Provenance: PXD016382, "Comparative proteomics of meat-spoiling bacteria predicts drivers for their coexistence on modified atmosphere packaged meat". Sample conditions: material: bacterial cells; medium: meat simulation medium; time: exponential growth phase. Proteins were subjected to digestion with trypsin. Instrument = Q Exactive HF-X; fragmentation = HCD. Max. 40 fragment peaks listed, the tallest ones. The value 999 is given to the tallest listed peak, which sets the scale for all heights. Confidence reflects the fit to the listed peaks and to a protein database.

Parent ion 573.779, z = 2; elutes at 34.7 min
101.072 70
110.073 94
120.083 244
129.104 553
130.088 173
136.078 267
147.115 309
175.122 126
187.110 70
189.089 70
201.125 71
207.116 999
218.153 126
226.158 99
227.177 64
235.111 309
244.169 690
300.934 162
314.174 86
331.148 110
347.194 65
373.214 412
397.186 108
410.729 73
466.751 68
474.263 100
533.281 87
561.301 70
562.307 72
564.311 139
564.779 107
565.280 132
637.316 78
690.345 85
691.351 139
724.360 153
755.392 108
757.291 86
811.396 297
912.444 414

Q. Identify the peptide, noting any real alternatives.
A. SFTSSYTPEK (99%)

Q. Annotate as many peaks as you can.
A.
m/z 120.08: immonium F
m/z 129.10: y1-H2O
m/z 130.09: y1-NH3
m/z 136.08: immonium Y
m/z 147.12: y1
m/z 189.09: int(TS)
m/z 207.12: a2
m/z 235.11: b2
m/z 373.21: y3
m/z 474.26: y4
m/z 724.36: y6
m/z 811.40: y7
m/z 912.44: y8